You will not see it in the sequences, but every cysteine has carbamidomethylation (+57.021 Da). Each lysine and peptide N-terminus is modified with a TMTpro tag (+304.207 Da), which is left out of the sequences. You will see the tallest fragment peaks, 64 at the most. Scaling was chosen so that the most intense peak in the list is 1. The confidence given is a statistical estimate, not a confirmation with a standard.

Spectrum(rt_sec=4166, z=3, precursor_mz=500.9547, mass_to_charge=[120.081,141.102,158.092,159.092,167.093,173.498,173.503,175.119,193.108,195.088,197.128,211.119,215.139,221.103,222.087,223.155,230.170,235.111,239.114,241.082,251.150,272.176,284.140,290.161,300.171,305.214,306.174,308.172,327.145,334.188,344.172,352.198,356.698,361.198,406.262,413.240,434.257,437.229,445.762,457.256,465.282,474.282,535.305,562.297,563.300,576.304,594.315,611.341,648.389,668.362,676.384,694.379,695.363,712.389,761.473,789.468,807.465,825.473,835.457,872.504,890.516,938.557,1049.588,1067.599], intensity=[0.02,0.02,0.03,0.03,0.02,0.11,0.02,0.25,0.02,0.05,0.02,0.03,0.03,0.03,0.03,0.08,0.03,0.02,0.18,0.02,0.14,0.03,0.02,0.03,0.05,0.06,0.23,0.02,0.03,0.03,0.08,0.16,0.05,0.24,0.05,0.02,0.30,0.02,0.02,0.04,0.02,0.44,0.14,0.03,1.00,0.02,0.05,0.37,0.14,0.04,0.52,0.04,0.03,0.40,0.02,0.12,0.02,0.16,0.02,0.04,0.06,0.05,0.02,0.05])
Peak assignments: y1 175.119 | y2 361.198 | y3 474.282 | y4 611.341 | y4(2+) 306.174 | y5 712.389 | y5(2+) 356.698 | y6 825.473 | y6(2+) 413.240 | y7 938.557 | y8 1067.599 | b1 434.257 | b2 563.300 | b3 676.384 | b4 789.468 | b5 890.516 | y1-17 158.092 | y2-17 344.172 | y3-17 457.256 | y4-17 594.315 | y5-18 694.379 | y5-17 695.363 | y6-18 807.465 | y8-18 1049.588 | b5-18 872.504 | a1 406.262 | a2 535.305 | a3 648.389 | a4 761.473 | internal-LT-18 197.128 | internal-TH-28 211.119 | internal-LT 215.139 | internal-TH-18 221.103 | internal-HL-28 223.155 | internal-TH 239.114 | internal-HL 251.150 | internal-LW-28 272.176 | internal-LW 300.171 | internal-LTH-18 334.188 | internal-LTH 352.198 | internal-HLW 437.229 | internal-LLTH 465.282 | imm. W 159.092 | cleaved tag 305.214
Peptide call: EELLTHLWR, probability 99%
Precursor error: +0.1 ppm
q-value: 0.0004
Neutral mass: 1499.842 Da
Stretches of unproven order: none

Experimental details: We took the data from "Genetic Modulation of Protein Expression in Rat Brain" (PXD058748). Species sampled: Rattus norvegicus. Conditions of this sample: material: whole brain. The sample was digested using trypsin. Tandem mass spectra were obtained on Orbitrap Fusion by means of HCD fragmentation.